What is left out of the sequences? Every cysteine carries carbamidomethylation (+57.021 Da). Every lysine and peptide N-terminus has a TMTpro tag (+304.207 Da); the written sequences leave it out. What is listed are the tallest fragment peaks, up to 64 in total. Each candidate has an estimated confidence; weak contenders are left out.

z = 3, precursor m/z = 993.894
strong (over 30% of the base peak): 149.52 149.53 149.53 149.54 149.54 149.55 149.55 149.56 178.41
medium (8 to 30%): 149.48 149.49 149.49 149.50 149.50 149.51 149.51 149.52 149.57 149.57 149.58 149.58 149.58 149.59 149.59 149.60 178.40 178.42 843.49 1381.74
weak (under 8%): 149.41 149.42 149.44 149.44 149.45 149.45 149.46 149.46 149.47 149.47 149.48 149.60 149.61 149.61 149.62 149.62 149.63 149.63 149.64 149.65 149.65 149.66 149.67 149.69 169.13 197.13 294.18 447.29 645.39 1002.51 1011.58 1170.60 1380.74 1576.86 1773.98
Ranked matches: {"AAPTPTPAPVPVPVPLPAPAPAPHGEAR": 0.90}
PTMs: only the fixed ones
Calculated mass: 2978.6667 Da
Cleavages seen: 8 of 27
From protein: Msx2-interacting protein (SPEN, Q96T58)
Precursor neutral mass: 2978.660 Da
What each peak is: [(447.29, "b2"), (645.39, "b4"), (843.49, "b6"), (1002.51, "y10"), (1011.58, "b8"), (1170.60, "y12"), (1380.74, "y14"), (1381.74, "y14 13C"), (1576.86, "y16")]

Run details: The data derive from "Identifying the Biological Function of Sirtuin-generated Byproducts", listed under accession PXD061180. Sample species: Homo sapiens. Recorded for this sample: strain: HCT116; material: cell lysate; extract: soluble fraction after 48-58 °C heat gradient; multiplexed treatments: water control, O-acetyl-ADP-ribose, ADP-ribose, nicotinamide, NAD, AMP (1 mM each). For digestion, trypsin was used. For these measurements the instrument was Orbitrap Fusion Lumos and fragmentation was done by HCD.